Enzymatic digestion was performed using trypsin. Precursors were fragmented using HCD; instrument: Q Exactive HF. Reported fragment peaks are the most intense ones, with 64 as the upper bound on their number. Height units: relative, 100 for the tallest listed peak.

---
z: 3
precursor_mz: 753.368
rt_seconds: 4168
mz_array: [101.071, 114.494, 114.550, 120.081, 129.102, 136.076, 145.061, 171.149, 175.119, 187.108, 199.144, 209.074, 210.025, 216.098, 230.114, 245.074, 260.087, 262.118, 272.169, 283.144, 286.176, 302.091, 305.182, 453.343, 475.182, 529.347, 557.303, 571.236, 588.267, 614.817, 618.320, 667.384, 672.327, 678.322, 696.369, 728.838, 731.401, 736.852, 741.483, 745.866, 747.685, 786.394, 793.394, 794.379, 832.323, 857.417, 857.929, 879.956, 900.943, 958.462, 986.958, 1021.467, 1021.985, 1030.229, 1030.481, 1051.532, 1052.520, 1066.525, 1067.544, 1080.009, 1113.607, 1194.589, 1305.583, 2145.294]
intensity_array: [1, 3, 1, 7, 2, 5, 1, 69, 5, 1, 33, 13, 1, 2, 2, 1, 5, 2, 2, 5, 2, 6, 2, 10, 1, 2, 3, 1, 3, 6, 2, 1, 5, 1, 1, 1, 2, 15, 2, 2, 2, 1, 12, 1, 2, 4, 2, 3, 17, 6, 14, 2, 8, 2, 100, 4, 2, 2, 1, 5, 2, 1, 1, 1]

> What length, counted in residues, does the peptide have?
Length: 20 residues.

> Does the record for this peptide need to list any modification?
None to report.

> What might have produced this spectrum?
VVSGDSQIEDDENELSLRPR
P(correct): 99%

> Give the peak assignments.
1030.481 -> b10, 171.149 -> a2, 199.144 -> b2, 900.943 -> y15 2+, 736.852 -> y12 2+, 986.958 -> y17 2+, 793.394 -> y13 2+, 1021.985 -> y18-NH3 2+, 614.817 -> y10 2+, 958.462 -> y16 2+, 1080.009 -> y19 2+, 175.119 -> y1, 672.327 -> y11 2+, 260.087 -> internal SGD, 857.417 -> y14 2+, 557.303 -> y9 2+, 286.176 -> b3, 1021.467 -> y18-H2O 2+, 747.685 -> precursor-NH3 3+, 1113.607 -> y9, 216.098 -> internal SQ, 741.483 -> y6, 272.169 -> y2, 145.061 -> internal SG, 187.108 -> internal VS, 101.071 -> imm. Q, 786.394 -> b8

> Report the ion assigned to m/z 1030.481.
The peak at m/z 1030.481 is the ion b10, which here means the first 10 residues (VVSGDSQIED), charge 1+.